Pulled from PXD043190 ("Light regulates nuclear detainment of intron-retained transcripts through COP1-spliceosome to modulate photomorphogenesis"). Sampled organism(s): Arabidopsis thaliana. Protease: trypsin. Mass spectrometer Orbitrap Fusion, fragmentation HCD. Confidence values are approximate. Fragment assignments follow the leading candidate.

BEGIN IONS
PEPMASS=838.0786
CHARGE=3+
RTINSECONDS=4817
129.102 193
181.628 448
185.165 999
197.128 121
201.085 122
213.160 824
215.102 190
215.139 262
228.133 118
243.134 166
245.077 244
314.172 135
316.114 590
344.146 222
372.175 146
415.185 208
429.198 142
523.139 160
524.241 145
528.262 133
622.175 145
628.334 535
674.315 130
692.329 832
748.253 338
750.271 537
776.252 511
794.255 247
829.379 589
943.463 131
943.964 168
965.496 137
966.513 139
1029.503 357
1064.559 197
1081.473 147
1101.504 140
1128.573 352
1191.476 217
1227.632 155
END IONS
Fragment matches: 692.329 y6; 1029.503 y9; 1128.573 y10; 1227.632 y11; 213.160 b2; 129.102 y1-H2O; 674.315 y6-H2O; 185.165 a2; 314.172 internal-VVD; 316.114 internal-DEA; 344.146 internal-VDE; 415.185 internal-VDEA; 429.198 internal-DEAI
Suggested sequence: LVVDEAINDDNSVVSLHPSTMEK (0.70) or LVVDEAINDDNSVVSLHPATM[+15.9949]EK (0.20)
More than one peptide fits the precursor and some of the fragments.
Observed mass: 2511.214 Da